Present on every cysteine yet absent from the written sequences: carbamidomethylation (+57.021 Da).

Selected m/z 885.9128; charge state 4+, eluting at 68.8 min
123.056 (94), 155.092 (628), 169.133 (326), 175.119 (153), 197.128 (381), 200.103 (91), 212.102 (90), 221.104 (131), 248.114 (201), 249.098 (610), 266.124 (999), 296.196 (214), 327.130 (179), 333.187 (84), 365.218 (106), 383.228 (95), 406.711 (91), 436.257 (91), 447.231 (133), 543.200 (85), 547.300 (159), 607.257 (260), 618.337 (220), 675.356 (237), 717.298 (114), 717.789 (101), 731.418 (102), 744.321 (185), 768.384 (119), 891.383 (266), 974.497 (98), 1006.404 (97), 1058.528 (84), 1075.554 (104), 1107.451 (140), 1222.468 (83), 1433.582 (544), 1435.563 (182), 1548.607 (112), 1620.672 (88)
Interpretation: HQPALQHAIENTPVVSAQADPNDTDFHCNSAR - probable, 90%
Mods: only the fixed ones
Theoretical neutral mass: 3539.6236 Da
Error: -0.4 ppm
Intensity explained: 76%
Bond coverage: 15 of 31
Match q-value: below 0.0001
Observed mass: 3539.622 Da
Order not shown by the fragments: H1-Q2, P3-L5, A8-A19, P21-N22, S30-A31
Marked peaks:
m/z 266.124: b2
m/z 249.098: b2-NH3
m/z 1433.582: y12
m/z 197.128: internal-PV
m/z 169.133: internal-PV-CO
m/z 891.383: y7
m/z 607.257: y5
m/z 675.356: b6
m/z 618.337: internal-PALQHA
m/z 296.196: internal-PVV
m/z 248.114: b2-H2O
m/z 744.321: y6
m/z 327.130: internal-DPN
m/z 547.300: b5
m/z 175.119: y1
m/z 1107.451: y9
m/z 447.231: y4
m/z 717.298: y12^2
m/z 1548.607: y13
m/z 1006.404: y8
m/z 383.228: internal-PVVS
m/z 200.103: internal-AQ
m/z 406.711: b7^2
m/z 212.102: internal-PN
m/z 543.200: internal-PNDTD
m/z 333.187: y3
m/z 1222.468: y10

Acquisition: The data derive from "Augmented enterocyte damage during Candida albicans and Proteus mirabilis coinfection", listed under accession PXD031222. Species in the dataset: Candida albicans and Proteus mirabilis HI4320. The sample: strain: HI4320; medium: KBM cell culture medium; treatment: none (unconditioned medium); time: 5 h. enzyme=trypsin. Instrument: Q Exactive HF.